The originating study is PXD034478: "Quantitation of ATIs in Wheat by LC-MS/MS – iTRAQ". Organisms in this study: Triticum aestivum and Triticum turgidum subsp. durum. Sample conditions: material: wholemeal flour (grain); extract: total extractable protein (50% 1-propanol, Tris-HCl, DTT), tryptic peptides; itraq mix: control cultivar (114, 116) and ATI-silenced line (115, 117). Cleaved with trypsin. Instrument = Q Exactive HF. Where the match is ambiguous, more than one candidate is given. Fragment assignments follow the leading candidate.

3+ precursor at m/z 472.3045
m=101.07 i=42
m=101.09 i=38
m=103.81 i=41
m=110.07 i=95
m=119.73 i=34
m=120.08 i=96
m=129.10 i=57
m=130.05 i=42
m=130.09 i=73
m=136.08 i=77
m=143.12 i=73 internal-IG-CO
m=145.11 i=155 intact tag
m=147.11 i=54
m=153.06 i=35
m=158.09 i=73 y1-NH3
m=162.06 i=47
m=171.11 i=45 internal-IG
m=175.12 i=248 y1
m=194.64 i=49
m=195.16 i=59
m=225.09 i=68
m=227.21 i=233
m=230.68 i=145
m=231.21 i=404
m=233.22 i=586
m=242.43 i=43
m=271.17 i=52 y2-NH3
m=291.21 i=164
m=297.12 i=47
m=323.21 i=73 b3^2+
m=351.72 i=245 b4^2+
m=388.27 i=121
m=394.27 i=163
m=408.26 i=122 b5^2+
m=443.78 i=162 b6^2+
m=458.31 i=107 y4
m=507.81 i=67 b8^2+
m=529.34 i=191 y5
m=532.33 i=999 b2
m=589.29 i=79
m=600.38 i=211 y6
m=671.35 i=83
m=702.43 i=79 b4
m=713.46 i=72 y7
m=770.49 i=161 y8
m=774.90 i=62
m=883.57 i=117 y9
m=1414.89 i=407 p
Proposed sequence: (+144.10)-K(+144.10)DIGLAAGLLR (near certain, 99%)
Formula: C58[13C]6H115N17[15N]2O16 | Precursor mass error: +0.4 ppm | Explained intensity: 55% | Backbone bonds with an ion: 8 of 10 | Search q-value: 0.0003 | Residues the ladder does not order: K1-D2